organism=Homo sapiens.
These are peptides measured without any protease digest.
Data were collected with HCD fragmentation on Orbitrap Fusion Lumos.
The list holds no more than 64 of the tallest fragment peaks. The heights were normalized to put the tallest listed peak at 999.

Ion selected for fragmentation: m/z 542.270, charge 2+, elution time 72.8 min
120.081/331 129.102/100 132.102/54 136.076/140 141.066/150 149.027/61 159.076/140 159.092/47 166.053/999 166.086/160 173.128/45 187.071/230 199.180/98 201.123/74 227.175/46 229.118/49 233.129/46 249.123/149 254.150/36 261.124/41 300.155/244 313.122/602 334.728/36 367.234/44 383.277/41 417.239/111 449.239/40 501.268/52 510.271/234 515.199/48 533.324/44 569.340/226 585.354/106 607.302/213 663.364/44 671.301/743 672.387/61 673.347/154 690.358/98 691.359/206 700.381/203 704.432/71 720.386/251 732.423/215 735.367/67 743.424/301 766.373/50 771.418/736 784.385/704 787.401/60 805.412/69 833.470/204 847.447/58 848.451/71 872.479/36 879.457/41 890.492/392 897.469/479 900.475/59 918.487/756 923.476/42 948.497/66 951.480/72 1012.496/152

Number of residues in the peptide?
The peptide is 9 residues long.

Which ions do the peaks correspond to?
- y(1) +M(ox), 166.05
- y(2) +F, 313.12
- y(4) +MA, 515.20
- y(5) +R, 671.30
- y(6) +I, 784.39
- y(7) +L, 897.47
- y(7)^2, 449.24
- y(8) +D, 1012.50
- b(2) +AD, 187.07
- b(3) +L, 300.16
- b(5) +IR, 569.34
- b(6) +M, 700.38
- b(7) +A, 771.42
- b(8) +F, 918.49
- y(2)-64, 249.12
- y(5)-64, 607.30
- y(6)-64, 720.39
- y(7)-64, 833.47
- y(7)-64^2, 417.24
- y(8)-64, 948.50
- b(8)-18, 900.48
- a(2), 159.08
- a(6), 672.39
- a(7), 743.42
- a(8), 890.49
- precursor-64^2, 510.27
- int. LI-28, 199.18
- int. DL-28, 201.12
- int. LI, 227.18
- int. DL, 229.12
- int. LIR, 383.28
- immonium F, 120.08

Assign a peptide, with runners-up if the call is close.
ADLIRMAFM(ox)
Estimated confidence: almost certain, 99%
Competing matches: none found

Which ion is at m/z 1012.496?
m/z 1012.496 corresponds to y(8), i.e. the last 8 residues (DLIRMAFM), charge 1+.

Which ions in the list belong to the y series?
y1, y2, y4, y5, y6, y7 and y8.

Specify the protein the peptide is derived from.
HEAT repeat-containing protein 5A (HEATR5A, Q86XA9), residues 1265 to 1273.

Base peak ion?
Identity of m/z 166.053: y(1) - the last residue (M), charge 1+.